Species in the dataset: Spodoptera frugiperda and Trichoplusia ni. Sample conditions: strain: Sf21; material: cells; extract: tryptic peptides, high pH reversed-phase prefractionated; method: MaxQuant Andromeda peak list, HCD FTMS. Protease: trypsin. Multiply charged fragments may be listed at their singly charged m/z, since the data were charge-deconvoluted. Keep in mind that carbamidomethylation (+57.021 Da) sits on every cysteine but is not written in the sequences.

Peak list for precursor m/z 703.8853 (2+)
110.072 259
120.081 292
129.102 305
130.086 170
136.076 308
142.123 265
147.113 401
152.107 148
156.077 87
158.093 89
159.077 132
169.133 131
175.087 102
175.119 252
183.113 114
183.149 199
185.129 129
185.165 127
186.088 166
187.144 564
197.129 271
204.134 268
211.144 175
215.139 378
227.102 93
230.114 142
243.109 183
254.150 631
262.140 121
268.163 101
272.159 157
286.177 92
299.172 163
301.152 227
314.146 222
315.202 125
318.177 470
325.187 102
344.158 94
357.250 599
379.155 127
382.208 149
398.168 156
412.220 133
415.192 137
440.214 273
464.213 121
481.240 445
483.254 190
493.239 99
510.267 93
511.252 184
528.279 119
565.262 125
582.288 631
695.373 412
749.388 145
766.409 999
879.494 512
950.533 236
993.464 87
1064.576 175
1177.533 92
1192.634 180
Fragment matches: 129.10 [y1-H2O]; 130.09 [y1-NH3]; 136.08 [immonium Y]; 147.11 [y1]; 158.09 [int AN-CO]; 159.08 [int TG]; 185.13 [int AI]; 186.09 [int AN]; 187.14 [a2]; 197.13 [b2-H2O]; 204.13 [y2]; 215.14 [b2]; 230.11 [int TGA]; 243.11 [int GAN]; 254.15 [b3-H2O]; 268.16 [int ALT-H2O]; 272.16 [b3]; 286.18 [int ALT]; 299.17 [int NAI]; 301.15 [y3-NH3]; 314.15 [int GANA]; 318.18 [y3]; 325.19 [b4-H2O]; 344.16 [int TGAN]; 440.21 [b5-NH3]; 464.21 [y4-NH3]; 481.24 [y4]; 510.27 [b6-H2O]; 511.25 [b6-NH3]; 528.28 [b6]; 565.26 [y5-NH3]; 582.29 [y5]; 695.37 [y6]; 749.39 [y7-NH3]; 766.41 [y7]; 879.49 [y8]; 950.53 [y9]; 1064.58 [y10]; 1192.63 [y12]
Best match: LTGANAIALTYNGK (confident)
Mods: none
Chemical formula: C62H103N17O20
Precursor mass error: -0.3 ppm
Backbone bonds with an ion: 12 of 13
Precursor neutral mass: 1405.756 Da
Stretches of unproven order: L1-T2